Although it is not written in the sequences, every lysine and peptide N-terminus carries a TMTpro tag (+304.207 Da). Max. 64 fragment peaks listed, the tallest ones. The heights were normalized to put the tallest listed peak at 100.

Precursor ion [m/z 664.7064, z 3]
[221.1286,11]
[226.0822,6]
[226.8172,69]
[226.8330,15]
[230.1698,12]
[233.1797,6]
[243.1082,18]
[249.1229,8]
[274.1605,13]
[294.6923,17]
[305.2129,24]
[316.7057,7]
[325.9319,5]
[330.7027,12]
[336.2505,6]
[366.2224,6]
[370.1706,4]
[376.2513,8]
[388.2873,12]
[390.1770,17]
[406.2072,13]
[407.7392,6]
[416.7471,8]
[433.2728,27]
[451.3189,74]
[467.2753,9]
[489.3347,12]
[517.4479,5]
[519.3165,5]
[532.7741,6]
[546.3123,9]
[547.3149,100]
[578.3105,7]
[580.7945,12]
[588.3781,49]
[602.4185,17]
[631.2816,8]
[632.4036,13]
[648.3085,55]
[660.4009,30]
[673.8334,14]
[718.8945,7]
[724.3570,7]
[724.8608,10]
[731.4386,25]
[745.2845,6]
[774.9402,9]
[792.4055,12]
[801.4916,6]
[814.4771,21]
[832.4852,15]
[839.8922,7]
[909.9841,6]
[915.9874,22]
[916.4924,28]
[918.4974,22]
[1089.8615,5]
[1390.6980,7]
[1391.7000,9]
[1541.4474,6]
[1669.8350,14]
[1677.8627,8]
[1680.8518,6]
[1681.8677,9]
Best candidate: NQIATVFQDYGK
Estimated confidence: very likely
Close rivals: none close
Theoretical neutral mass: 1991.0973 Da | Mass error: +0.0 ppm | Matched intensity: 30% | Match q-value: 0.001
Fragment matches:
451.3189: y1 +K
547.3149: b2 +NQ
660.4009: b3 +I
731.4386: b4 +A
832.4852: b5 +T
814.4771: b5-H2O
519.3165: a2
632.4036: a3
305.2129: tag ion

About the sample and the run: Protease: trypsin. Spectrometer: Orbitrap Fusion Lumos.